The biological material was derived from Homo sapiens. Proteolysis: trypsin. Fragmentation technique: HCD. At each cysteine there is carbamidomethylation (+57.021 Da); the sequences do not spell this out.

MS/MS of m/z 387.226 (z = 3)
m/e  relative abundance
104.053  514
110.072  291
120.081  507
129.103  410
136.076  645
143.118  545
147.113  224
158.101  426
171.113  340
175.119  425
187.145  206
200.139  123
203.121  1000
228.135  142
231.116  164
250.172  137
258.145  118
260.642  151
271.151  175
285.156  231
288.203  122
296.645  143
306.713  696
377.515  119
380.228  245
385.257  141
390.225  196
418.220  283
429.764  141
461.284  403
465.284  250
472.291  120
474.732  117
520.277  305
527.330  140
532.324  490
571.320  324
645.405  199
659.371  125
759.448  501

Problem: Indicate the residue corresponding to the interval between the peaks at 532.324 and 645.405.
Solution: A gap of 113.081 fits leucine or isoleucine (L/I), residue mass 113.084.

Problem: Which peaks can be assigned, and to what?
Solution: 175.12 y1 +R, 461.28 y4 +TGK, 532.32 y5 +A, 645.41 y6 +L, 759.45 y7 +N, 380.23 y7(2+), 429.76 y8(2+) +V, 465.28 y9(2+) +A, 231.12 b2 +MV, 203.12 a2, 285.16 AVN internal, 104.05 immonium M

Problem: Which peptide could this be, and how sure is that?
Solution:
  MVAVNLATGKR, 0.99